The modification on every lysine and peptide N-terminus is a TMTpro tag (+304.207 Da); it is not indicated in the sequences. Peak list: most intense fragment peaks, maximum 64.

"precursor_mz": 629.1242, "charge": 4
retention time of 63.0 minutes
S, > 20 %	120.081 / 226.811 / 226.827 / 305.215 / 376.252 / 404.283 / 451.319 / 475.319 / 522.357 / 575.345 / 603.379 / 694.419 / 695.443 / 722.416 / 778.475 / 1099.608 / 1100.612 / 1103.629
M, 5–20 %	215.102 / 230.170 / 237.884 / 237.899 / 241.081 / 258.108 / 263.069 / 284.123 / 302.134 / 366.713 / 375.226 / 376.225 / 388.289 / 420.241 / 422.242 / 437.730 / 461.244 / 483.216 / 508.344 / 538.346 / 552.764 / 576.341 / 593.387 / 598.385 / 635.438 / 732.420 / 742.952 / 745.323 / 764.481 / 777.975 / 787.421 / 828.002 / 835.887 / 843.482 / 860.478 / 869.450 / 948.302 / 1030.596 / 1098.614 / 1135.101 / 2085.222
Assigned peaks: 451.319: y1; 522.357: y2; 635.438: y3; 764.481: y4; 777.975: y9^2+; 376.252: b1; 475.319: b2; 603.379: b3; 732.420: b4; 860.478: b5; 1030.596: b7; 1099.608: b8-18; 305.215: cleaved tag; 1100.612: b8-18 isotope
Leading candidate: AVQEQVASEKAELAK (confidence 0.99)
PTMs: only the fixed ones
Monoisotopic mass: 2512.4682 Da
Precursor error: -0.2 ppm
Matched intensity: 31%
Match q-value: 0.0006
Precursor neutral mass: 2512.468 Da
Order taken from the database: S8-A11

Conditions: The protease here was trypsin. Instrument | Orbitrap Fusion Lumos.